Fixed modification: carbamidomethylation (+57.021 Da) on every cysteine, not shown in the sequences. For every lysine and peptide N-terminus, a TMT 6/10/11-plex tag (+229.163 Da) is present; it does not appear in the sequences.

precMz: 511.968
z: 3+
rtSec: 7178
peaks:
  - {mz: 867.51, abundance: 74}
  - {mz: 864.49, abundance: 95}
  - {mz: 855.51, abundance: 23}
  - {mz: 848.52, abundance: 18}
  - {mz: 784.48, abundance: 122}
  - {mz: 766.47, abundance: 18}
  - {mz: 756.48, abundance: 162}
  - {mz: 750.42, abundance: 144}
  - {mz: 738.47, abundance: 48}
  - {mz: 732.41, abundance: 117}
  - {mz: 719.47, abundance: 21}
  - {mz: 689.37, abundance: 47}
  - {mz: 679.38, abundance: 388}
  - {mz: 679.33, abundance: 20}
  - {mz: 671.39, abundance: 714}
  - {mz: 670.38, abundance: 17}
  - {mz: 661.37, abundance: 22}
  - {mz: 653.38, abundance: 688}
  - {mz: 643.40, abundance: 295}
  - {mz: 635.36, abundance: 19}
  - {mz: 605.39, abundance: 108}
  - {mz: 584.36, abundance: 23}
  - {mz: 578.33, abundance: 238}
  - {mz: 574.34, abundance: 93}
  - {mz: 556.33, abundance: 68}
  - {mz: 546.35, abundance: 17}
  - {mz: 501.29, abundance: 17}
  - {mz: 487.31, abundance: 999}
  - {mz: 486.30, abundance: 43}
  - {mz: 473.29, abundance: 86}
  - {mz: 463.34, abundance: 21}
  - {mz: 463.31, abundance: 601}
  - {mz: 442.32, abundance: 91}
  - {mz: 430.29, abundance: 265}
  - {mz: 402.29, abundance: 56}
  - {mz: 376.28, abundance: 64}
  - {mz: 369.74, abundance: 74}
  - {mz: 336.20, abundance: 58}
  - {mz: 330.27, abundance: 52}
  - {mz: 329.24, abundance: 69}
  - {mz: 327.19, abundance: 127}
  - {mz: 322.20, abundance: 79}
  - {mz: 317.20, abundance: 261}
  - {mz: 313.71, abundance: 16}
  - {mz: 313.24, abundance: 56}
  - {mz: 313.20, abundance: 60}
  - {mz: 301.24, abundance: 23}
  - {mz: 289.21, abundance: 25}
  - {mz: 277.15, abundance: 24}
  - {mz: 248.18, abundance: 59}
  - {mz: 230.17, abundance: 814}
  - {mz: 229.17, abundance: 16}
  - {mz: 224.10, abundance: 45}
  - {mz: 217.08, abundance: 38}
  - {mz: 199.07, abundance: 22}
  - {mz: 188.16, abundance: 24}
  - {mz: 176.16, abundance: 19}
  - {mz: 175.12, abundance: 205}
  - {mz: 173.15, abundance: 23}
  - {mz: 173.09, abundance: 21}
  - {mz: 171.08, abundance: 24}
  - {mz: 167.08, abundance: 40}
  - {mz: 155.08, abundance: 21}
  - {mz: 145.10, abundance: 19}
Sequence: SLGPSLATDKS
Confidence: high
Close rivals: nothing close
Calculated mass: 1532.8816 Da
Matched intensity: 78%
Backbone bonds with an ion: 9 of 10
Source protein: Thioredoxin-related transmembrane protein 1 (TMX1, Q9H3N1)
Protein positions: 270-280
Order not fixed by the main ion series: K10-S11
Peak labels:
487.31: b3
230.17: whole tag
671.39: b5
653.38: b5-H2O
463.31: y2
679.38: y4
643.40: a5
430.29: b2
317.20: b1
578.33: y3
756.48: a6
750.42: y5
784.48: b6
732.41: y5-H2O
574.34: internal TDK
473.29: internal DK
556.33: internal TDK-H2O
402.29: a2
217.08: internal TD
289.21: a1
855.51: b7
584.36: b4
661.37: y4-H2O
199.07: internal TD-H2O
173.09: internal AT
155.08: internal GP
145.10: internal AT-CO
766.47: b6-H2O

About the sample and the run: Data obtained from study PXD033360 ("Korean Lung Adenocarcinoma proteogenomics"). The sample was sourced from Homo sapiens. Protease for the digest: trypsin. The peptide ions were fragmented by HCD; the mass spectrometer was Q Exactive.